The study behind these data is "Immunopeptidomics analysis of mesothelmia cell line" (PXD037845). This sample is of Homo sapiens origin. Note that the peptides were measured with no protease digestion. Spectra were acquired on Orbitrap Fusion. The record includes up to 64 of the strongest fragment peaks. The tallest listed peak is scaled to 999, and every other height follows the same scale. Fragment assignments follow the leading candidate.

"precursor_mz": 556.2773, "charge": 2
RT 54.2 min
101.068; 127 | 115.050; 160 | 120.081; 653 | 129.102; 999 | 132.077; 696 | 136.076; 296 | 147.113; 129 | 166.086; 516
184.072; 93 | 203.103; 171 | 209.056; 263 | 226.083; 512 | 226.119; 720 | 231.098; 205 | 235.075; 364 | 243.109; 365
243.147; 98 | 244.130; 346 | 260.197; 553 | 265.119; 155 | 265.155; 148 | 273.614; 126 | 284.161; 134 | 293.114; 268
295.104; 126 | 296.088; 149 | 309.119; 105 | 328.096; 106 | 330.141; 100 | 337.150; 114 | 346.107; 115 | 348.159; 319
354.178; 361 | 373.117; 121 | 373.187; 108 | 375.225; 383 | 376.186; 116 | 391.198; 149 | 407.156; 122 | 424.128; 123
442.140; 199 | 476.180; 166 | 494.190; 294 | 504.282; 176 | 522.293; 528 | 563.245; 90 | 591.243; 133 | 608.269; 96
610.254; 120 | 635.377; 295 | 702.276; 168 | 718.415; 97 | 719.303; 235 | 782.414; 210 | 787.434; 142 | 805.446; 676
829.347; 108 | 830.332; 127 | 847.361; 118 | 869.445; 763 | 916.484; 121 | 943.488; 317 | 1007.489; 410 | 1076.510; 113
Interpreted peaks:
immonium F: 120.081
b2-NH3+: 226.083
b2+: 243.109
y2+: 260.197
b3+: 330.141
internal SM(+15.99)L: 348.159
y3+: 375.225
internal LFD: 376.186
internal FDK: 391.198
y4-H2O+: 504.282
y4+: 522.293
y5+: 635.377
y6-CH4SO+: 718.415
y6+: 782.414
y7-CH4SO+: 805.446
y7+: 869.445
Putative IDs:
1. NQSM(+15.99)LFDKL: 0.99
Monoisotopic mass: 1110.5379 Da
Precursor error: +1.9 ppm
Protein: ATPase family AAA domain-containing protein 2 (ATAD2, Q6PL18)